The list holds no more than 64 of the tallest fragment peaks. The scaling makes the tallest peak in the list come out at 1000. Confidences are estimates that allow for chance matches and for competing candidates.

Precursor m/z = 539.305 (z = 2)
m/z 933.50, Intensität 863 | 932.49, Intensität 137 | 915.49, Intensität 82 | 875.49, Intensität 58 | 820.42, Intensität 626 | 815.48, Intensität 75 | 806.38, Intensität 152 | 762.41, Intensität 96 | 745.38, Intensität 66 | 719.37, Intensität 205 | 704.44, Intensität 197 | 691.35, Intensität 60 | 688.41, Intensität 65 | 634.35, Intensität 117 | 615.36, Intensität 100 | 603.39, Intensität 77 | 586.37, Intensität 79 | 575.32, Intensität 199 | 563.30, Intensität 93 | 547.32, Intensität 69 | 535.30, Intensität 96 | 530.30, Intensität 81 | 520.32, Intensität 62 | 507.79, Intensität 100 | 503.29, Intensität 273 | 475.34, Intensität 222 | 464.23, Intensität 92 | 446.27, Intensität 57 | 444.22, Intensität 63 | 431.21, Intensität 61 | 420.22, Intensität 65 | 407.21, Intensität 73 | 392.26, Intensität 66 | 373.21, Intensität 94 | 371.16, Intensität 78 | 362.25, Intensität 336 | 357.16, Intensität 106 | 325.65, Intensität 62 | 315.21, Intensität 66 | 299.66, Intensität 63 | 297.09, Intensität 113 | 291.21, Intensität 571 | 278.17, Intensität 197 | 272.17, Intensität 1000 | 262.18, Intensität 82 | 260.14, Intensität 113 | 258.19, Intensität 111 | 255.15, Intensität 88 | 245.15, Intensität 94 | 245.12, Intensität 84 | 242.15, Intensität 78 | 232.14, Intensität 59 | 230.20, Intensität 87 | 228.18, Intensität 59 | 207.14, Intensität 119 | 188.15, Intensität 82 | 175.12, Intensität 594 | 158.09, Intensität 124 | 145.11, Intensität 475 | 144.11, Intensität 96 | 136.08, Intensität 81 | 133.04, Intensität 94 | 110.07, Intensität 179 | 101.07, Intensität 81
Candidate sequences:
* [iTRAQ4plex]-LTSEIQSR | 0.99
Cleavages seen: 6 of 7 | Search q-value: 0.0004 | Organism: Mus musculus
Assignments:
175.12  y1
503.29  y4
719.37  y6
820.42  y7
258.19  b1
446.27  b3
575.32  b4
688.41  b5
158.09  y1-NH3
245.12  y2-NH3
230.20  a1
547.32  a4
530.30  parent-H2O++
431.21  int(TSEI)
101.07  immonium Q
145.11  tag ion

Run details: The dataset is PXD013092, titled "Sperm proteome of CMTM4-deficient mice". Sample species: Mus musculus. The sample: material: sperm; itraq mix: Cmtm4 knockout and wild type. The protease used was trypsin. Data were collected on Q Exactive.